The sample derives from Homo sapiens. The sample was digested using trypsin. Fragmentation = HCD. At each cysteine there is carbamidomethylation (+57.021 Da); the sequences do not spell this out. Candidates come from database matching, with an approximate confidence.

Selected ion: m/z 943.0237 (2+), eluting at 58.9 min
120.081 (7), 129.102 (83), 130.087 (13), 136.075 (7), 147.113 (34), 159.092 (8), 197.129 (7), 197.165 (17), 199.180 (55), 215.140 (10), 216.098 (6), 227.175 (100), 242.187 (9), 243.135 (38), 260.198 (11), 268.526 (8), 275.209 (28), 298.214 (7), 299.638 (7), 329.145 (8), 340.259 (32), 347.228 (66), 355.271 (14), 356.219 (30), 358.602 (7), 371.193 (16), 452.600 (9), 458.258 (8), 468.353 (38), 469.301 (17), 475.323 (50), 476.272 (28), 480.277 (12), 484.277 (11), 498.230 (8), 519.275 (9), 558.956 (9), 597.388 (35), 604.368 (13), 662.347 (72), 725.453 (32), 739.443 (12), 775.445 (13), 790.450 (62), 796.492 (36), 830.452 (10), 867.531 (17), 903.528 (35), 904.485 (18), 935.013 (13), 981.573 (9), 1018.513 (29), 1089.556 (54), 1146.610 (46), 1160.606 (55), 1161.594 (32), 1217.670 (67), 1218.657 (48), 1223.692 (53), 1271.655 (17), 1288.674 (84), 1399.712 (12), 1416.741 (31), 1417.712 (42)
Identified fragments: 129.102 -> y1-H2O, 130.087 -> y1-NH3, 147.113 -> y1, 159.092 -> imm(W), 199.180 -> int LL-CO, 215.140 -> int LE-CO, 227.175 -> int LL, 242.187 -> b2, 243.135 -> int LE, 260.198 -> y2, 329.145 -> int EQA, 340.259 -> int LLL, 347.228 -> y3, 355.271 -> b3, 356.219 -> int LLE, 371.193 -> int LEQ, 458.258 -> y4-H2O, 468.353 -> b4, 469.301 -> int LLLE, 476.272 -> y4, 484.277 -> int LLEQ, 597.388 -> b5, 662.347 -> y5, 725.453 -> b6, 775.445 -> y6, 796.492 -> b7, 867.531 -> b8, 904.485 -> y7, 981.573 -> b9, 1018.513 -> y8, 1089.556 -> y9, 1160.606 -> y10, 1223.692 -> b11, 1288.674 -> y11, 1399.712 -> y12-H2O, 1417.712 -> y12
Ranking:
1. KLLLEQAANEIWESIK 0.99
Chemical formula: C86H141N21O26 | Monoisotopic mass: 1884.0357 Da | Explained intensity: 67% | Bonds covered: 14 of 15 | Protein: Ubiquitin-like modifier-activating enzyme ATG7 (ATG7, O95352) | Species: Homo sapiens | Measured neutral mass: 1884.033 Da | Order taken from the database: K1-L2